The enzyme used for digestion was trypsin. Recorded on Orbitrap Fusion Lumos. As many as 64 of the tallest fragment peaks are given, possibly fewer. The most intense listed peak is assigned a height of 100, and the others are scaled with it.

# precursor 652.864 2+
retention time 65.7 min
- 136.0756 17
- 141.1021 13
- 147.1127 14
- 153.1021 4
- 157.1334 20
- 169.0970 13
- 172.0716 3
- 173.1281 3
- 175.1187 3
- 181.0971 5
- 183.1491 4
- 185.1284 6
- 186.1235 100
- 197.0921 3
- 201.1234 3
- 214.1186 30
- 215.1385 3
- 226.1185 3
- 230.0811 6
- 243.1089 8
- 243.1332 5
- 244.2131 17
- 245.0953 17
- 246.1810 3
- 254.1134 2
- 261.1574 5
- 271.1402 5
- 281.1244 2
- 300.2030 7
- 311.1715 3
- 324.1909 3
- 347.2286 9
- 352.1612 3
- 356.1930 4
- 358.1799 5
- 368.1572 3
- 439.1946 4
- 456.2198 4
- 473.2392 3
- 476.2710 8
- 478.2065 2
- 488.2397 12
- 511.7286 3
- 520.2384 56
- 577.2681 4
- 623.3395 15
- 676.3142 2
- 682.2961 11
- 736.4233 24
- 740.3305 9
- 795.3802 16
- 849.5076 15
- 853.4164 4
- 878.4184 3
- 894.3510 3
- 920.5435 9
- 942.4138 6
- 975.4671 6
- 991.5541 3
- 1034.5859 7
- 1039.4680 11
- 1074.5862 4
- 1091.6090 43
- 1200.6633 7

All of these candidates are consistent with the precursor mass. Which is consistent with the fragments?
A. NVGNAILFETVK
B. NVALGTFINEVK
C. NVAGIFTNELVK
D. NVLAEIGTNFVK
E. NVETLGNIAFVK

A, namely NVGNAILFETVK. b and y ions that find a matching peak: 13 for A, 4 for B, 4 for C, 4 for D and 4 for E.

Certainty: 99%
Peak assignments: 147.1127 y1, 157.1334 internal AI-CO, 172.0716 internal GN, 173.1281 internal TV-CO, 185.1284 internal AI, 186.1235 a2, 197.0921 b2-NH3, 201.1234 internal TV, 214.1186 b2, 243.1089 internal GNA, 246.1810 y2, 254.1134 b3-NH3, 261.1574 internal LF, 271.1402 b3, 347.2286 y3, 356.1930 internal GNAI, 368.1572 b4-NH3, 439.1946 b5-NH3, 456.2198 b5, 476.2710 y4, 623.3395 y5, 736.4233 y6, 849.5076 y7, 920.5435 y8, 1034.5859 y9, 1074.5862 y10-NH3, 1091.6090 y10